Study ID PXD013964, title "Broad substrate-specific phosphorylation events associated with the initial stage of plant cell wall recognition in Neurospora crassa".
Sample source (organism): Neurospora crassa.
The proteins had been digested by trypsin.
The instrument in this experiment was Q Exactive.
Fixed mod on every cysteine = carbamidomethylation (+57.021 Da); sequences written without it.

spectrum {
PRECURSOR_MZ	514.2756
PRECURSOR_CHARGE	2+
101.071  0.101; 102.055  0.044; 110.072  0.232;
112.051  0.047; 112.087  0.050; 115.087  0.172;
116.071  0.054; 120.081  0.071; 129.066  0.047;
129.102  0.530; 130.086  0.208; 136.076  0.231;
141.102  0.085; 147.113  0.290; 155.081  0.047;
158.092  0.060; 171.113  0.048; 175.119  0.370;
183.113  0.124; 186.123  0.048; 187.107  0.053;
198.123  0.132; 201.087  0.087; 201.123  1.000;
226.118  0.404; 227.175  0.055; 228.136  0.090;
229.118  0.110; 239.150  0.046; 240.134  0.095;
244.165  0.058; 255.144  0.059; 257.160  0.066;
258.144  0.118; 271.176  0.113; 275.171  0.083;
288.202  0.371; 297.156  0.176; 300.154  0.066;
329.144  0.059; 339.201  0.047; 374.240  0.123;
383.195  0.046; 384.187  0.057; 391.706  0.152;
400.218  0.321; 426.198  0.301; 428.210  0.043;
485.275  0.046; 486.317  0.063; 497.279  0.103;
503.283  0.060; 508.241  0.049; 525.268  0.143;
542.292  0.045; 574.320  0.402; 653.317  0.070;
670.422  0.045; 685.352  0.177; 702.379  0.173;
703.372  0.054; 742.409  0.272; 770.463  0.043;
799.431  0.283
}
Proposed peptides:
* DLPQAEVQK (99%)
Chemical formula: C44H74N12O16 | Calculated mass: 1026.5346 Da | Error: +2.0 ppm | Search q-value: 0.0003 | Protein: Fatty acid synthase subunit beta (cel-2, V5IMJ4) | Organism: Neurospora crassa | Precursor neutral mass: 1026.537 Da
Fragment ions:
* 101.071 = imm Q
* 102.055 = imm E
* 129.102 = y1-H2O
* 130.086 = y1-NH3
* 147.113 = y1
* 198.123 = int PQ-CO
* 201.087 = int AE
* 201.123 = a2
* 226.118 = int PQ
* 228.136 = int VQ
* 229.118 = b2
* 257.160 = y2-H2O
* 258.144 = y2-NH3
* 275.171 = y2
* 297.156 = int PQA
* 300.154 = int AEV
* 329.144 = int QAE
* 339.201 = int LPQ
* 374.240 = y3
* 391.706 = y7-NH3++
* 400.218 = y7++
* 426.198 = int PQAE
* 485.275 = y4-H2O
* 503.283 = y4
* 508.241 = b5-NH3
* 525.268 = b5
* 574.320 = y5
* 685.352 = y6-NH3
* 702.379 = y6
* 799.431 = y7